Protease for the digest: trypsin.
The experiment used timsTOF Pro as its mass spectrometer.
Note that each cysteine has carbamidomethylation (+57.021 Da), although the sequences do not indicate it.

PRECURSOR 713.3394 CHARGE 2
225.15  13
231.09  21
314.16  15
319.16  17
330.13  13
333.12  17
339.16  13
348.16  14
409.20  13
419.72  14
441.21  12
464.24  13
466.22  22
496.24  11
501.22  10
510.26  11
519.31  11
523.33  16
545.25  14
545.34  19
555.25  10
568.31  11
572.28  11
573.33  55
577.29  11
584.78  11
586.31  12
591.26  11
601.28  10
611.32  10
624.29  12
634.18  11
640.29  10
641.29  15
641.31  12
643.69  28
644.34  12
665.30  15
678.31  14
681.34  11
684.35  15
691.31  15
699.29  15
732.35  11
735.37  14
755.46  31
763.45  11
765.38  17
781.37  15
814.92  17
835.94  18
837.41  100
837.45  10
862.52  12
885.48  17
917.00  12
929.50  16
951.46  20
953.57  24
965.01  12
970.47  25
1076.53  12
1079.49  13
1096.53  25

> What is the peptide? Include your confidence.
ETVQMPVMYAEK
Match probability: 99%

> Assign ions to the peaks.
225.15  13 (?)
231.09  21 (b2)
314.16  15 (?)
319.16  17 (?)
330.13  13 (?)
333.12  17 (?)
339.16  13 (?)
348.16  14 (?)
409.20  13 (?)
419.72  14 (?)
441.21  12 (b4-NH3)
464.24  13 (?)
466.22  22 (?)
496.24  11 (?)
501.22  10 (?)
510.26  11 (y4)
519.31  11 (?)
523.33  16 (?)
545.25  14 (?)
545.34  19 (?)
555.25  10 (?)
568.31  11 (?)
572.28  11 (?)
573.33  55 (?)
577.29  11 (?)
584.78  11 (?)
586.31  12 (?)
591.26  11 (?)
601.28  10 (?)
611.32  10 (?)
624.29  12 (?)
634.18  11 (?)
640.29  10 (?)
641.29  15 (y5)
641.31  12 (?)
643.69  28 (?)
644.34  12 (?)
665.30  15 (?)
678.31  14 (?)
681.34  11 (?)
684.35  15 (?)
691.31  15 (?)
699.29  15 (?)
732.35  11 (?)
735.37  14 (?)
755.46  31 (?)
763.45  11 (?)
765.38  17 (?)
781.37  15 (?)
814.92  17 (?)
835.94  18 (?)
837.41  100 (y7)
837.45  10 (?)
862.52  12 (?)
885.48  17 (?)
917.00  12 (?)
929.50  16 (?)
951.46  20 (?)
953.57  24 (?)
965.01  12 (?)
970.47  25 (?)
1076.53  12 (?)
1079.49  13 (b9)
1096.53  25 (y9)

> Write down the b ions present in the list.
b2 and b9.

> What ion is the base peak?
That peak, m/z 837.41, is y7: the last 7 residues (PVMYAEK), charge 1+.

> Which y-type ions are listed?
y4, y5, y7 and y9.